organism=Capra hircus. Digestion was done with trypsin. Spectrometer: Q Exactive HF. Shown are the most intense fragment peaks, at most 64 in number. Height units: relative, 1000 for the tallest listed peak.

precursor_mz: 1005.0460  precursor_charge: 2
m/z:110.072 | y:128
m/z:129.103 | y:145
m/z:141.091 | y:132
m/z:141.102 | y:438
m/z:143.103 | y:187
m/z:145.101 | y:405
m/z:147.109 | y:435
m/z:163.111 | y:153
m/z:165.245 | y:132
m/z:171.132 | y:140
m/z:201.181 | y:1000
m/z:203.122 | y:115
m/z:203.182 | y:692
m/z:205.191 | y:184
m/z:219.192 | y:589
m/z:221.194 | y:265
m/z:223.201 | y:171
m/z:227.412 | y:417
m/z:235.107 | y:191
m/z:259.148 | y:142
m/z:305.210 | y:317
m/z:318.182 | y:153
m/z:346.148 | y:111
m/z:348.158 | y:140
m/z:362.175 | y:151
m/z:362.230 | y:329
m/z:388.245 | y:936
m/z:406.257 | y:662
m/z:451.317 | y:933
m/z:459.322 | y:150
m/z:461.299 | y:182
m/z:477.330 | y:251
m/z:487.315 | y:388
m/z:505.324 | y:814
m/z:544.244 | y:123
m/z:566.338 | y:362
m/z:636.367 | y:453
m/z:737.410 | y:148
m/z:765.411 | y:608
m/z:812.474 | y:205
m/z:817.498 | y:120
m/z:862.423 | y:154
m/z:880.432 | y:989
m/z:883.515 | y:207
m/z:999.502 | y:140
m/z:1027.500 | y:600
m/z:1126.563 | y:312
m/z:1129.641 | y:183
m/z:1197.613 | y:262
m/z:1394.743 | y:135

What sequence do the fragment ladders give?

At charge 2+, a precursor m/z of 1005.0460 gives a neutral mass of 2008.077 Da.

y ladder as read from the C-terminus, with water plus a proton (19.018) as the base:
y1 451.317: +432.299 = K(+304.21)
y2 566.338: +115.021 = D
y4 812.474: +246.136 = a mass that would fit F + V
y5 883.515: +71.041 = A
y7 1129.641: +246.126 = a mass that would fit F + V
Beyond the last y ion, up to the whole peptide (MH+): 879.44 = unidentified residues

From the N-terminus, the b series, with one proton (1.007) as its origin:
b1 406.257: +405.250 = T with the terminal +304.21
b2 505.324: +99.067 = V
b3 636.367: +131.043 = M
b4 765.411: +129.044 = E
b5 880.432: +115.021 = tentatively D
b6 1027.500: +147.068 = F
b7 1126.563: +99.063 = V
b8 1197.613: +71.050 = A

These steps get as far as (+304.21)-TVME{115.021}FVA{246.136}DK(+304.21), leaving the gaps open.

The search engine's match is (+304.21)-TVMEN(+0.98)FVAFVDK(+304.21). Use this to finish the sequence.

Gap 115.021 -> N(+0.98) (115.027)
Gap 246.136 -> FV (246.137)
Whole peptide: calculated 2008.080 Da, measured 2008.077.

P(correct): 99%
Fragment assignments: 880.432: b5 | 451.317: y1 | 505.324: b2 | 406.257: b1 | 765.411: b4 | 1027.500: b6 | 636.367: b3 | 487.315: b2-H2O | 566.338: y2 | 305.210: tag ion | 1126.563: b7 | 1197.613: b8 | 477.330: a2 | 883.515: y5 | 812.474: y4 | 1129.641: y7 | 862.423: b5-H2O | 737.410: a4 | 999.502: a6